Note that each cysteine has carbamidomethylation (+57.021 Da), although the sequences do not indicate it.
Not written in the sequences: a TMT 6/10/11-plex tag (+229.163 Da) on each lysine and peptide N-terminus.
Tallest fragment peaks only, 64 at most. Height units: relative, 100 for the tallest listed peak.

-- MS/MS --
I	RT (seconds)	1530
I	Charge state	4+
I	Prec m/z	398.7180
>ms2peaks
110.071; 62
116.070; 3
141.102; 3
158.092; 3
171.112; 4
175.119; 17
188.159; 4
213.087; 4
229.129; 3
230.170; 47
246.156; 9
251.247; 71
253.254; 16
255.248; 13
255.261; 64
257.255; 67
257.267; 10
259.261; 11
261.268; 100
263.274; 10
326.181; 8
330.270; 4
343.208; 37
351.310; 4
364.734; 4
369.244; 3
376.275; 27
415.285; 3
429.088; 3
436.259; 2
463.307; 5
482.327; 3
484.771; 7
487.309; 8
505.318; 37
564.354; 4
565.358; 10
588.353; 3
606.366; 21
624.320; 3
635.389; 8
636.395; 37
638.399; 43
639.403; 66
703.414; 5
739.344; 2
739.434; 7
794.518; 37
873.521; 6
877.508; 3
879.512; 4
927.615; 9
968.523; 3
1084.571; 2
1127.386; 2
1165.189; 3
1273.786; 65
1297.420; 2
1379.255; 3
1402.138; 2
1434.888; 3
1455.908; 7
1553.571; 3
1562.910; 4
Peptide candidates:
  RLQEPDSGHPAR - probable, 90%
PTMs: only the fixed ones
Elemental formula: C64[13C]4H111N22[15N]O21
Precursor mass error: -0.0 ppm
Share of listed intensity explained: 20%
Cleavages seen: 5 of 11
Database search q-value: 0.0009
Measured neutral mass: 1590.843 Da
Assigned peaks:
mz,ion
110.071,Imm-H
230.170,whole tag
343.208,y3
175.119,y1
246.156,y2
326.181,y3-NH3
739.434,b4-NH3
484.771,b6^2
482.327,b2-NH3
229.129,y2-NH3
624.320,y6
158.092,y1-NH3
739.344,y7

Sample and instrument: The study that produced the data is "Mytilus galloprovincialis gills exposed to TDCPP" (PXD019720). Source organism: Mytilus galloprovincialis. Sample conditions: run type: fraction series; material: gills; mixed conditions: control, solvent control (acetone) and TDCPP 10 µg/L at 7 and 28 days; extract: high pH reversed-phase peptide fraction; fraction: fraction 5. enzyme=trypsin. Acquired on LTQ Orbitrap Elite.